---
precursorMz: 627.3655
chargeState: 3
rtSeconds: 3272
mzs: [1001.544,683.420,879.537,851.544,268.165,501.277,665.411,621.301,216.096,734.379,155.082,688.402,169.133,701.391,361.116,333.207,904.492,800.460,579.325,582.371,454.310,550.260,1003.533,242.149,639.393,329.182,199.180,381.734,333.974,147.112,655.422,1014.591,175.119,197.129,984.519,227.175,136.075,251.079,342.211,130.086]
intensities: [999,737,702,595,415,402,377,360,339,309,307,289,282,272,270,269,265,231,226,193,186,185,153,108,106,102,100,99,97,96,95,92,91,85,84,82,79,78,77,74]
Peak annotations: 130.086 = y1-NH3 | 147.112 = y1 | 155.082 = internal PG | 169.133 = internal PV-CO | 197.129 = internal PV | 199.180 = internal IL-CO | 227.175 = internal IL | 268.165 = internal PGL | 333.207 = b6-H2O^2 | 342.211 = b6^2 | 381.734 = b7-H2O^2 | 454.310 = b4 | 501.277 = y10^2 | 550.260 = y5 | 582.371 = b5 | 621.301 = y6 | 655.422 = a6 | 665.411 = b6-H2O | 683.420 = b6 | 734.379 = y7 | 851.544 = a8 | 879.537 = b8 | 904.492 = y9 | 984.519 = y10-NH3 | 1001.544 = y10
Match: RILAQTPVPGLLATMGNK
Assignment confidence: 0.99
Runners-up: none close
Elemental formula: C83H146N24O23S; Mass error: +1.8 ppm; Intensity explained: 74%; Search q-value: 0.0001; Source protein: Clustered mitochondria protein 1 (CLU1, Q03690); Position in protein: 485-502; Residues the ladder does not order: R1-A4, P7-V8, G10-L11, T14-N17

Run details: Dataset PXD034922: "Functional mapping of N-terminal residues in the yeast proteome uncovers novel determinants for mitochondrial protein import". The material is from Saccharomyces cerevisiae. The study tests whether N-terminal acetyltransferases NatA, NatB and NatC bind translating ribosomes that make specific sets of proteins, especially mitochondrial precursors for NatC. Protein A-tagged catalytic subunits (Ard1p, Nat3p, Mak3p) were immunoprecipitated by selective translating ribosome affinity purification, with an untagged strain as control. Co-purified proteins were identified by label-free LC-MS/MS in two independent experiments. Sample conditions: strain: BY4741; material: cells; genotype: NAT3-protein A tagged; treatment: bait Nat3p (NatB); extract: IgG affinity purification of translating ribosomes (sel-TRAP). Proteins were subjected to digestion with trypsin. The instrument in this experiment was Q Exactive; ions were fragmented by HCD.